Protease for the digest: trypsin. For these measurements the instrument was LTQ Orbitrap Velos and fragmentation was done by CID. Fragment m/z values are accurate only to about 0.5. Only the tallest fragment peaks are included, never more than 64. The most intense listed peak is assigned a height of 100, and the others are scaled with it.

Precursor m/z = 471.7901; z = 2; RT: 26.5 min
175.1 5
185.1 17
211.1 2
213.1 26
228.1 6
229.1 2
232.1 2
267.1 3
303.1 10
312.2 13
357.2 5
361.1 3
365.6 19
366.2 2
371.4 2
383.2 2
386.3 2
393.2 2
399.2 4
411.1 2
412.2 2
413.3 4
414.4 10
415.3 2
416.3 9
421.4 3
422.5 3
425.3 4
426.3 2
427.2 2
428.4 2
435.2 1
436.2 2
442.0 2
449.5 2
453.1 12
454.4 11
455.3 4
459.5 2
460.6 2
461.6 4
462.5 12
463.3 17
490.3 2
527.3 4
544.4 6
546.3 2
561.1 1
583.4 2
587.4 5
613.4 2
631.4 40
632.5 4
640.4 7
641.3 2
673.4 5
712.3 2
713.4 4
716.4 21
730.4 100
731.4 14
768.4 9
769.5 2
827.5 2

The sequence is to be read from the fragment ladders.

The precursor m/z of 471.7901 at charge 2+ translates to a neutral mass of 941.566 Da.

y ions read from the C-terminal end; the starting point is water plus a proton (19.018):
y1 175.1: +156.1 = R
y2 303.1: +128.0 = K/Q
y3 416.3: +113.2 = L/I
y4 544.4: +128.1 = K/Q
y5 631.4: +87.0 = S
y6 730.4: +99.0 = V
Last y ion to MH+: 212.2 = a gap that may be D + P, or L/I + V (this step gives no order)

Series: b; read from: N-terminus; start: a proton (1.007):
b2 213.1: +212.1 = a gap that may be D + P, or L/I + V (this step gives no order)
b3 312.2: +99.1 = V
b? 640.4: +328.2 = a stretch of undetermined residues
b? 768.4: +128.0 = K/Q
Between the last b ion and the whole peptide (MH+ - H2O): 156.2 = R

So far the sequence reads <gap 212.1>VS(K/Q)L(K/Q)R, with masses in place of the unread parts. Read L as L or I.

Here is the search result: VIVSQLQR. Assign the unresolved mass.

Gap 212.1 -> VI (212.152)
The whole peptide comes to 941.566 Da, against 941.566 measured.

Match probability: 99%
Peak annotations:
175.1: y1
185.1: a2
213.1: b2
303.1: y2
312.2: b3
365.6: y6++
416.3: y3
462.5: parent-H2O++
544.4: y4
631.4: y5
632.5: y5 isotope
640.4: b6
641.3: b6 isotope
712.3: y6-H2O
713.4: y6-NH3
730.4: y6
731.4: y6 isotope
768.4: b7
769.5: b7 isotope